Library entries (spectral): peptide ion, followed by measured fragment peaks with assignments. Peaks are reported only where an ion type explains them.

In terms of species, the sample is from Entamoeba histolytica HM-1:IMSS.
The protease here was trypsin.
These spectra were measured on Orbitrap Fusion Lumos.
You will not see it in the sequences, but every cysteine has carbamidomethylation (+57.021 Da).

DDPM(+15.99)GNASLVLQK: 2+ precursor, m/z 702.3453
147.113[239] "y1"
203.067[40] "a2"
231.062[37] "b2"
242.150[101] "int. LQ"
245.096[317] "int. PM(+15.99)"
257.161[108] "y2-H2O"
258.145[193] "y2-NH3"
275.172[184] "y2"
302.116[47] "int. PM(+15.99)G"
310.103[35] "b3-H2O"
328.114[92] "b3"
388.256[313] "y3"
416.159[87] "int. PM(+15.99)GN"
475.150[34] "b4"
487.197[87] "int. PM(+15.99)GNA"
487.325[128] "y4"
538.792[32] "y10++"
555.319[320] "y11-CH4SO++"
574.230[31] "int. PM(+15.99)GNAS"
578.808[91] "y11-NH3++"
587.319[999] "y11++"
600.406[68] "y5"
687.438[157] "y6"
758.474[161] "y7"
872.520[95] "y8"
912.512[53] "y9-NH3"
929.541[489] "y9"
1012.574[67] "y10-CH4SO"
1076.576[122] "y10"
1173.636[40] "y11"
Conf.: very high

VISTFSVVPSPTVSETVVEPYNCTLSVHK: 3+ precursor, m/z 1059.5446
266.161[65] "y2-H2O"
268.166[81] "int. SVV-H2O"
282.182[71] "b3-H2O"
284.174[158] "y2"
286.177[63] "int. SVV"
300.193[62] "b3"
318.146[165] "int. STF-H2O"
336.156[60] "int. STF"
383.195[94] "int. PSPT"
383.230[97] "b4-H2O"
435.225[70] "int. TFSV"
470.272[156] "y4"
482.261[142] "int. PSPTV"
569.294[62] "int. PSPTVS"
583.358[62] "y5"
609.802[78] "y10++"
617.330[84] "b6-H2O"
635.342[61] "b6"
716.398[90] "b7-H2O"
958.479[77] "y8"
1080.532[142] "y19++"
1163.575[93] "y21-H2O++"
1172.578[356] "y21++"
1200.573[60] "y10-H2O"
1201.560[63] "y10-NH3"
1218.594[999] "y10"
1222.113[269] "y22++"
1329.630[99] "y11-H2O"
1347.636[443] "y11"
1446.703[470] "y12"
1545.768[196] "y13"
1646.817[161] "y14"
1775.869[95] "y15"
1862.894[270] "y16"
1961.967[60] "y17"
2160.067[59] "y19"
2344.158[110] "y21"
Conf.: very high

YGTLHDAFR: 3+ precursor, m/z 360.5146
120.081[199] "F immonium"
131.081[28] "int. GT-CO"
136.076[999] "Y immonium"
158.092[25] "y1-NH3"
159.076[25] "int. GT"
175.119[112] "y1"
191.118[27] "int. AF-CO"
219.113[21] "int. AF"
223.155[27] "int. LH-CO"
251.150[38] "int. LH"
253.093[36] "int. HD"
322.188[25] "y2"
323.159[341] "y5++"
379.701[78] "y6++"
393.225[127] "y3"
430.225[22] "y7++"
449.730[49] "y8-H2O++"
458.735[106] "y8++"
508.251[251] "y4"
645.310[225] "y5"
758.391[50] "y6"
Conf.: very high

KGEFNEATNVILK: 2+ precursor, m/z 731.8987
173.092[55] "int. AT"
185.165[63] "int. VI-CO"
186.124[97] "b2"
187.072[56] "int. GE"
201.087[43] "int. EA"
213.160[63] "int. VI"
216.098[72] "int. TN"
242.186[104] "y2-H2O"
244.093[56] "int. NE"
260.197[889] "y2"
297.155[76] "b3-H2O"
315.166[147] "b3"
327.203[60] "int. NVI"
373.281[209] "y3"
386.204[48] "int. ATNV"
388.683[49] "b7++"
430.200[87] "b8-H2O++"
434.242[44] "a4"
462.235[74] "b4"
472.350[50] "y4"
487.223[179] "b9-H2O++"
496.228[81] "b9++"
545.762[231] "b10++"
559.253[76] "b5-NH3"
586.392[54] "y5"
687.442[84] "y6"
705.318[124] "b6"
722.890[59] "precursor-H2O++"
723.388[144] "precursor-NH3++"
758.475[135] "y7"
776.354[188] "b7"
859.396[76] "b8-H2O"
877.405[137] "b8"
887.517[132] "y8"
973.435[51] "b9-H2O"
974.425[89] "b9-NH3"
991.447[768] "b9"
1001.563[170] "y9"
1062.520[121] "a10"
1072.507[99] "b10-H2O"
1073.492[172] "b10-NH3"
1090.516[999] "b10"
1148.633[131] "y10"
1175.603[58] "a11"
1185.585[46] "b11-H2O"
1186.579[110] "b11-NH3"
1203.599[490] "b11"
1277.665[59] "y11"
1316.683[156] "b12"
1334.695[249] "y12"
Conf.: very high

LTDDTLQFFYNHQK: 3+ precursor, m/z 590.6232
187.144[999] "a2"
197.128[176] "b2-H2O"
215.139[583] "b2"
258.145[186] "y2-NH3"
314.098[282] "int. TDD-H2O"
332.109[634] "int. TDD"
412.230[361] "y3"
427.182[146] "b4-H2O"
433.157[196] "int. TDDT"
526.273[227] "y4"
528.229[123] "b5-H2O"
546.240[202] "b5"
547.759[126] "y8-NH3++"
672.308[129] "y5-NH3"
689.336[401] "y5"
836.404[603] "y6"
966.448[175] "y7-NH3"
983.471[785] "y7"
1094.505[384] "y8-NH3"
1111.533[298] "y8"
Conf.: very high

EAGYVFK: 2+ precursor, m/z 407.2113
101.071[24] "int. AG-CO"
101.107[28] "K immonium"
102.055[154] "a1"
120.081[265] "F immonium"
129.066[25] "int. AG"
129.102[428] "y1-H2O"
130.086[235] "y1-NH3"
136.076[999] "Y immonium"
147.113[682] "y1"
173.092[175] "a2"
183.076[268] "b2-H2O"
193.097[315] "int. GY-CO"
201.087[25] "b2"
219.149[88] "int. VF-CO"
221.092[120] "int. GY"
235.144[32] "int. YV-CO"
247.144[45] "int. VF"
263.140[21] "int. YV"
276.171[80] "y2-H2O"
277.155[18] "y2-NH3"
278.659[43] "y4++"
292.129[28] "int. AGY"
294.181[756] "y2"
320.160[104] "int. GYV"
393.250[370] "y3"
403.161[69] "b4-H2O"
556.313[73] "y4"
613.334[316] "y5"
684.370[65] "y6"
Conf.: very high